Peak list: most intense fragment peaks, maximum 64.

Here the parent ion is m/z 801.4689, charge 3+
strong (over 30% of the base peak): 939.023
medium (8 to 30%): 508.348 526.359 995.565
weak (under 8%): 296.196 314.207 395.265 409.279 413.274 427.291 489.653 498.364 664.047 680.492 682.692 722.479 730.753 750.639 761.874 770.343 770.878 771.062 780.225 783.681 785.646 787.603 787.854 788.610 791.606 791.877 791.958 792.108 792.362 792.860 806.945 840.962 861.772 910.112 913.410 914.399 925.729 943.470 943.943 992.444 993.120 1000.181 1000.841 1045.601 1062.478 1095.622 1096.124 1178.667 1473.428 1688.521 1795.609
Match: IVTVLPVPPLSVRPAVVM[Oxidation]QGSAR
Probability correct: 60%
Other possibilities: something else - 40%
Fragment matches: 296.196 is b3-H2O+, 314.207 is b3+, 395.265 is b4-H2O+, 409.279 is internal VLPV, 413.274 is b4+, 498.364 is a5+, 508.348 is b5-H2O+, 526.359 is b5+, 722.479 is b7+, 730.753 is y21+++, 840.962 is y16++, 939.023 is y18++, 995.565 is y19++, 1095.622 is y21++, 1096.124 is y21++ M+1

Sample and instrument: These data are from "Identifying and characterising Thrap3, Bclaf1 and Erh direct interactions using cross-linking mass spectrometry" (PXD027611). The sample was prepared from Mus musculus. Proteolysis was carried out with trypsin. The peptide ions were fragmented by CID; the mass spectrometer was Orbitrap Fusion Lumos.